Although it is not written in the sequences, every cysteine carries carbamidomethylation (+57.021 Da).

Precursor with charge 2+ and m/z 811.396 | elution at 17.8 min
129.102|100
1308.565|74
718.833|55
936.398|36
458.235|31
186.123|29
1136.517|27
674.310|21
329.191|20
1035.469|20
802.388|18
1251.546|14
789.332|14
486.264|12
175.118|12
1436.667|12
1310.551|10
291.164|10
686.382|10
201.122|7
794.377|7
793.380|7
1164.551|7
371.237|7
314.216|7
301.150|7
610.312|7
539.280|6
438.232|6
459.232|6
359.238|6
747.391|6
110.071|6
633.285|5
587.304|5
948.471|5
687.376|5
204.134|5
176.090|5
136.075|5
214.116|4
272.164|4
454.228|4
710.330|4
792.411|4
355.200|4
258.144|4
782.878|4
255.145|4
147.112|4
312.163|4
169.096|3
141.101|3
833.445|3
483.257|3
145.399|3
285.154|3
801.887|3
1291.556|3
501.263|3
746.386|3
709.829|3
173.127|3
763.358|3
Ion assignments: 175.12 is y1 +R | 329.19 is y3 +GP | 458.24 is y4 +E | 674.31 is y6 +TD | 789.33 is y7 +D | 936.40 is y8 +F | 1035.47 is y9 +V | 1136.52 is y10 +T | 1251.55 is y11 +D | 1308.57 is y12 +G | 1436.67 is y13 +K | 718.83 is y13++ | 782.88 is y14++ +K | 186.12 is b2 +GK | 314.22 is b3 +K | 371.24 is b4 +G | 486.26 is b5 +D | 587.30 is b6 +T | 686.38 is b7 +V | 833.45 is b8 +F | 948.47 is b9 +D | 1164.55 is b11 +TD | 255.15 is y2-NH3 | 312.16 is y3-NH3 | 1291.56 is y12-NH3 | 709.83 is y13-H2O++ | 710.33 is y13-NH3++ | 169.10 is b2-NH3 | 802.39 is parent-H2O++ | 173.13 is internal-TV-CO | 201.12 is internal-TV | 301.15 is internal-KGD
Proposed sequence: GKKGDTVFDTDEGPR (0.99)
Molecular formula: C68H108N20O26; Share of listed intensity explained: 65%; Bond coverage: 12 of 14; Order not fixed by the main ion series: T10-D11, G13-P14

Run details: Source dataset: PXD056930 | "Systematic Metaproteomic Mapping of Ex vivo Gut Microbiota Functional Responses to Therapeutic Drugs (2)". Recorded for this sample: organism: human gut metagenome; material: feces (ex vivo cultured gut microbiota). Proteolysis was carried out with trypsin. Instrument = Orbitrap Exploris 480; fragmentation = HCD.